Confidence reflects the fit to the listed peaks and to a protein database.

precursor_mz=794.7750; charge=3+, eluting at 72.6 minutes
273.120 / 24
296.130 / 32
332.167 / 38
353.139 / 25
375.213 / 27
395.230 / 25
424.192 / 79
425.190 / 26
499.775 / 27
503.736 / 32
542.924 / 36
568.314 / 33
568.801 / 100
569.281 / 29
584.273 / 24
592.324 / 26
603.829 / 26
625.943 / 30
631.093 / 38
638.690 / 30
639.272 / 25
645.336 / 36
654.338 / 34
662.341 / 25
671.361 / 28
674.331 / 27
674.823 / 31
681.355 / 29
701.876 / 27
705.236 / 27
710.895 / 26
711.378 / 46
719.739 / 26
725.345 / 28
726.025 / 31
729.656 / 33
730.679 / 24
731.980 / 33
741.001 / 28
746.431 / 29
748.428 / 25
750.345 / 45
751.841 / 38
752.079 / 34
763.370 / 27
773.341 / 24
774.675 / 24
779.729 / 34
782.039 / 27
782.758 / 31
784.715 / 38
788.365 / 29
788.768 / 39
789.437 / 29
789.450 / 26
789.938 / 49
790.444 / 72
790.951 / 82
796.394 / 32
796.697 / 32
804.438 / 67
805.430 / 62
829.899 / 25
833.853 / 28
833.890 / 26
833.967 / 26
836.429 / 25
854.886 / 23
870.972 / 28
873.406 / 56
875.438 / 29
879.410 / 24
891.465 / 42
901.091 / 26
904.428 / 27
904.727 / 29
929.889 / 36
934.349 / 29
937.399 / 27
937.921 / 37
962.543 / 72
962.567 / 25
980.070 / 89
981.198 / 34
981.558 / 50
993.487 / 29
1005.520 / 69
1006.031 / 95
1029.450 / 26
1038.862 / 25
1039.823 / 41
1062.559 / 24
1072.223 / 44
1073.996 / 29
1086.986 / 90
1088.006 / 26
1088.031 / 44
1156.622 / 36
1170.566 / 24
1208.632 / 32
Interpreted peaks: 962.567 is y8; 789.938 is y14++; 980.070 is y18++; 424.192 is b5; 804.438 is b9; 499.775 is b11++; 568.314 is b12++; 603.829 is b13++; 654.338 is b14++; 710.895 is b15++; 833.967 is b17++; 891.465 is b18++; 1005.520 is b20++; 645.336 is b14-H2O++; 701.876 is b15-H2O++; 788.768 is parent-H2O+++; 790.444 is y14++ iso1; 790.951 is y14++ iso2
Interpretation: GATGHPGIIPPHATLVFDVELLK (55%)
Measured neutral mass: 2381.303 Da

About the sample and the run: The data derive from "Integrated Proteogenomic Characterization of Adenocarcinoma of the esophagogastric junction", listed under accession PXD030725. The sample derives from Homo sapiens. The sample: material: esophagogastric junction tissue. Cleaved with trypsin. The mass spectrometer used for acquisition was autoflex.